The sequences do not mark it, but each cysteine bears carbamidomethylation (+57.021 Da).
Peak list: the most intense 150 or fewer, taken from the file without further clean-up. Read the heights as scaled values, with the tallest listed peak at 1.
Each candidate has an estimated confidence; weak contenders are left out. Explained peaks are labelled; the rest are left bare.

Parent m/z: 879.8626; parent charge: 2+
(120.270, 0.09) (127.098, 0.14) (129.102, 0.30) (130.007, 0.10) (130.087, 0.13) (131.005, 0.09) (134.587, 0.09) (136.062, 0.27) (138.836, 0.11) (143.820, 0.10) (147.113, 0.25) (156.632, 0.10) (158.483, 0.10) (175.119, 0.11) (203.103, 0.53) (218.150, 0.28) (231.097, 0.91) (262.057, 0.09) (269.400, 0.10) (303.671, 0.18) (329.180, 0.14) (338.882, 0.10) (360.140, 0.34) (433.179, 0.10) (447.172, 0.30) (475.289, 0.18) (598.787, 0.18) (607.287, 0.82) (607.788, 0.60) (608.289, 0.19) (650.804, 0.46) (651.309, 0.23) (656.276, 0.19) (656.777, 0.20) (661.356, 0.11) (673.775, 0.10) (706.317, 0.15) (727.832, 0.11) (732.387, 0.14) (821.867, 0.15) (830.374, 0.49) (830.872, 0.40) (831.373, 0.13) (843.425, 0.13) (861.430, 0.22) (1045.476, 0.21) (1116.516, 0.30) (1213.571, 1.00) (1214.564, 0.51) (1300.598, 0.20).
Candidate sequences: no peptide assigned
Measured neutral mass: 1757.711 Da

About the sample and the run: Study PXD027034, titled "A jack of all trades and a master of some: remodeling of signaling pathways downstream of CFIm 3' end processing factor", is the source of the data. Sample: Homo sapiens. The sample: material: cultured cells (cell line). Acquisition instrument: Q Exactive HF.